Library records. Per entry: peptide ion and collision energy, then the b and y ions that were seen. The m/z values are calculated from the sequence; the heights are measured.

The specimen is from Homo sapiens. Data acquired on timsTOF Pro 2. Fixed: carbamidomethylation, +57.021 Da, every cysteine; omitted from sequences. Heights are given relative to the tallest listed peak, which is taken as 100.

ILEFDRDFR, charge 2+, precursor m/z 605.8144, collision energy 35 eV
322.187	22	y2
437.214	80	y3
503.286	34	b4
593.315	34	y4
618.313	37	b5
708.342	47	y5
774.414	27	b6
855.411	19	y6
889.441	100	b7
984.453	38	y7
1036.510	31	b8
1097.537	61	y8

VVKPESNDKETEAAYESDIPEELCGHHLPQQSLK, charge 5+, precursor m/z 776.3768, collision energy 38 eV
563.791	55	b10++
603.346	45	y5
652.830	6	y11++
700.399	32	y6
709.372	43	y12++
714.354	55	b13++
749.873	46	b14++
773.893	51	y13++
831.404	58	b15++
838.415	63	y14++
869.436	41	b8
886.941	100	y15++
943.483	58	y16++
950.542	37	y8
996.955	58	b18++
1000.997	58	y17++
1053.497	30	b19++
1126.574	43	b10
1144.622	21	y10
1190.566	40	y20++
1464.664	29	b26++

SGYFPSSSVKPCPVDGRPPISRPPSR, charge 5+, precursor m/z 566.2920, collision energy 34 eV
308.124	32	b3
455.193	14	b4
455.267	67	y8++
456.257	88	y4
610.355	48	y11++
699.390	35	y6
747.358	29	b14++
765.929	82	y14++
845.944	47	y15++
894.470	100	y16++
909.526	29	y8
1006.579	46	y9

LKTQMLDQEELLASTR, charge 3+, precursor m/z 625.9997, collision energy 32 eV
274.164	48	y5++
276.167	54	y2
343.234	42	b3
363.199	35	y3
434.236	39	y4
471.293	50	b4
523.777	47	y9++
544.276	51	b9++
547.320	100	y5
581.291	46	y10++
602.333	52	b5
608.798	39	b10++
660.404	62	y6
665.340	35	b11++
715.417	69	b6
757.400	35	b13++
789.446	44	y7
817.906	56	y14++
830.444	30	b7
881.954	28	y15++
918.489	29	y8
958.503	26	b8
1046.548	32	y9
1087.545	24	b9
1161.575	12	y10
1216.588	17	b10
1329.672	27	b11

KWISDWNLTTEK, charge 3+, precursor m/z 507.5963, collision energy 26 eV
377.203	26	y3
478.251	100	y4
515.298	36	b4
591.335	15	y5
630.325	79	b5
705.378	37	y6
816.404	34	b6
930.447	45	b7

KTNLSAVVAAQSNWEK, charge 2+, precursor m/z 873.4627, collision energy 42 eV
344.193	59	b3
457.277	69	b4
462.235	45	y3
544.309	41	b5
576.278	34	y4
714.414	30	b7
791.368	72	y6
813.483	40	b8
862.405	28	y7
884.520	72	b9
933.442	100	y8
955.557	18	b10
1032.511	65	y9
1131.579	57	y10
1170.648	51	b12
1289.648	52	y12
1516.775	25	y14